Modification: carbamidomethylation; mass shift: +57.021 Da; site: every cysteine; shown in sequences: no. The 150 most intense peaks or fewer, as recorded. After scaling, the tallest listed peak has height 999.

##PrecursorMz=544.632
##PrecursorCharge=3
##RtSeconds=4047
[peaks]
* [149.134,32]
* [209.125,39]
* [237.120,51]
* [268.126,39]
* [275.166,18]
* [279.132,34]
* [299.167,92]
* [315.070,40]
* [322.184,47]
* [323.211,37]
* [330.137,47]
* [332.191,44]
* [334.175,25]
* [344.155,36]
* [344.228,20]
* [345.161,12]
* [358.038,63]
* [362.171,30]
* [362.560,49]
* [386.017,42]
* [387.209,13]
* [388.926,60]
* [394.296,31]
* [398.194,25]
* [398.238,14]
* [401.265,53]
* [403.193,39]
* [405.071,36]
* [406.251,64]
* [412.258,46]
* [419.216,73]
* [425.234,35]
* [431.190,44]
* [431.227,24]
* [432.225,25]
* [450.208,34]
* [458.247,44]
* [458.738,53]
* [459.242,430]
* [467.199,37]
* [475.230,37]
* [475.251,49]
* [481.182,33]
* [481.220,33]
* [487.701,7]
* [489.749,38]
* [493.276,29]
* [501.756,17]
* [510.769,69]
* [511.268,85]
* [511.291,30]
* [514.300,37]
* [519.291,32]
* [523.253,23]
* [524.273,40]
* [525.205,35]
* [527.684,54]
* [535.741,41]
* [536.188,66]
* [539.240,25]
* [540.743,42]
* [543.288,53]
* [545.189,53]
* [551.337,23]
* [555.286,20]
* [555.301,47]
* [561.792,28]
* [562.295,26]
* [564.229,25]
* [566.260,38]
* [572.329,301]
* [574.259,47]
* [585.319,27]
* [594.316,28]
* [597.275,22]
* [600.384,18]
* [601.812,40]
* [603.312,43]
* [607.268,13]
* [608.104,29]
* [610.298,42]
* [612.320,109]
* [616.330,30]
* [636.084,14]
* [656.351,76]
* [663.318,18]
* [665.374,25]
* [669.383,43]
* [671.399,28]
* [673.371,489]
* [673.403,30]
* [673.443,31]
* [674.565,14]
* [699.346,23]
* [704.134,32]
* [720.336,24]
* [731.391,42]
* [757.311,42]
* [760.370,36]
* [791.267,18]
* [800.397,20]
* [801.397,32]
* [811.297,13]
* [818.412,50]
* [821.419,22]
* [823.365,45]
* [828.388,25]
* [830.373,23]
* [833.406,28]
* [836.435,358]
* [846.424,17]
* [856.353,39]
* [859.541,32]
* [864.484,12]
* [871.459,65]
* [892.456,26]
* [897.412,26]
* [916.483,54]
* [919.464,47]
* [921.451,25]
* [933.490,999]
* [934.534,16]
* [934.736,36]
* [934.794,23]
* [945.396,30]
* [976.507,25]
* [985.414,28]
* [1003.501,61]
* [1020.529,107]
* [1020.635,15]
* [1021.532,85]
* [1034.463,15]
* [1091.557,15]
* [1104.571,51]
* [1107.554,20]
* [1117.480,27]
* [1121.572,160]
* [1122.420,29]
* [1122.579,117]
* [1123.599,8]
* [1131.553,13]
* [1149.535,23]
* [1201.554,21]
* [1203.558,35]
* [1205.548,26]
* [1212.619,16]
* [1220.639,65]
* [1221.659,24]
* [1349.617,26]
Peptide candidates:
- GIQIVTSPYTIHFR (high)
Mods: none | Backbone bonds with an ion: 11 of 13 | Neutral mass: 1630.874 Da | Residues whose order the peaks leave open: G1-I2, F13-R14
Annotated peaks:
299.167: b3
322.184: y2
362.171: int PYT
412.258: b4
458.247: y7-H2O++
458.738: y7-NH3++
459.242: y3
475.251: int PYTI
501.756: y8-H2O++
510.769: y8++
511.268: y8++ isotope
555.301: y4-NH3
572.329: y4
601.812: y10-H2O++
656.351: y5-NH3
673.371: y5
731.391: y12++
818.412: y6-H2O
836.435: y6
916.483: y7-NH3
933.490: y7
1003.501: y8-NH3
1020.529: y8
1021.532: y8 isotope
1121.572: y9
1122.579: y9 isotope
1220.639: y10

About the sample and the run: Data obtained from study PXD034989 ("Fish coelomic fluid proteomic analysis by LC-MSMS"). Digestion was done with trypsin. MS instrument: timsTOF Pro.